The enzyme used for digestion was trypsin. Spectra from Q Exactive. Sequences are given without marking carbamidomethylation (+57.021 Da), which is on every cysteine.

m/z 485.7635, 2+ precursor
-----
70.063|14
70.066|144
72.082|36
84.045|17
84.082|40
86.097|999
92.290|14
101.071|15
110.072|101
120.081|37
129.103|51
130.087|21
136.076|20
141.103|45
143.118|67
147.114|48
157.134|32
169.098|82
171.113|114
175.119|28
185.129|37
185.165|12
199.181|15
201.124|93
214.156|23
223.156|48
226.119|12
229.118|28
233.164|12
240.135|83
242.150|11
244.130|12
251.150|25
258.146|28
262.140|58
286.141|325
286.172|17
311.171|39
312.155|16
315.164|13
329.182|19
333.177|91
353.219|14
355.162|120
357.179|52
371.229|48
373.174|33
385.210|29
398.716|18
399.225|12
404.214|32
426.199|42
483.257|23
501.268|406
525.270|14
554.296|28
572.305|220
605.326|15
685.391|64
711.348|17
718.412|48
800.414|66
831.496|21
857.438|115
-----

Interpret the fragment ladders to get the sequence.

The 2+ precursor ion, m/z 485.7635, has neutral mass 969.512 Da.

y ladder from the C-terminus, baseline water + proton = 19.018:
y1 147.114: +128.096 = K
y2 262.140: +115.026 = D
y3 333.177: +71.037 = A
y4 404.214: +71.037 = A
y5 501.268: +97.054 = P
y6 572.305: +71.037 = A
y7 685.391: +113.086 = L/I
y8 800.414: +115.023 = D
y9 857.438: +57.024 = G
Last y ion to whole peptide (MH+): 113.08 = L/I

Starting from a proton (1.007), the b series reads from the N-terminus:
b2 171.113: +170.106 = a gap (could be A + V, or G + L/I, in either order)
b3 286.141: +115.028 = D
b4 399.225: +113.084 = L/I

The spectrum matches LGDIAPAADK, whose calculated mass is 969.513 Da. Caveat: nothing in these steps tells L from I.

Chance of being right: 99%
Fragment ions:
86.097 imm. L/I
501.268 y5
286.141 b3
572.305 y6
70.066 imm. P
355.162 internal PAAD
857.438 y9
171.113 b2
201.124 internal DI-28
333.177 y3
240.135 internal APA
169.098 internal AP
143.118 a2
800.414 y8
685.391 y7
262.140 y2
357.179 internal GDIA
129.103 y1-18
147.114 y1
371.229 a4
141.103 internal AP-28
84.082 imm. K-17
311.171 internal APAA
185.129 internal IA
157.134 internal IA-28
404.214 y4
554.296 y6-18
258.146 a3
229.118 internal DI
483.257 y5-18
130.087 y1-17
353.219 internal IAPA
315.164 y3-18
399.225 b4
244.130 y2-18